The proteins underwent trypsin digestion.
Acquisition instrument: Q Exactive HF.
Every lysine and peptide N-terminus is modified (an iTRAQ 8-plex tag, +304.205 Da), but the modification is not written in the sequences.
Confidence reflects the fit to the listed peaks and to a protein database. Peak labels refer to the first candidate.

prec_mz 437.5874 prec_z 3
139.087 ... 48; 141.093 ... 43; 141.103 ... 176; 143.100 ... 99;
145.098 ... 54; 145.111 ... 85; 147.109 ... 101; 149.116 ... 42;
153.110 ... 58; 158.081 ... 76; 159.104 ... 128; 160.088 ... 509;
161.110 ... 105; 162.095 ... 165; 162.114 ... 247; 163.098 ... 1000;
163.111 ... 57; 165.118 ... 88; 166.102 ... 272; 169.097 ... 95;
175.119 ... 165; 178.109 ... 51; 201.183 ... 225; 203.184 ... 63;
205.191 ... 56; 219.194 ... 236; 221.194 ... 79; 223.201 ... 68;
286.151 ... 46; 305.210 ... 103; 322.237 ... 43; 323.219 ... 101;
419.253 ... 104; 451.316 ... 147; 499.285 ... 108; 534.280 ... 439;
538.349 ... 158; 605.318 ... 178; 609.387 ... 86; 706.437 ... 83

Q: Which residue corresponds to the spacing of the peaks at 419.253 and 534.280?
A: Gap 115.027: aspartate (D), residue mass 115.027.

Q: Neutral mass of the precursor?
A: Taking the proton mass 1.00728 off the m/z and then multiplying by 3 gives 1309.740 Da.

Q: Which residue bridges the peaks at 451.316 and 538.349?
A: The observed gap, 87.033, agrees with the residue mass of serine (S), 87.032.

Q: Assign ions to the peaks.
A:
y(1)	451.316
y(2)	538.349
y(3)	609.387
y(4)	706.437
b(1)	419.253
b(2)	534.280
b(3)	605.318
intact tag	305.210

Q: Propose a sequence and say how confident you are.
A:
1) NDAPASK [99%]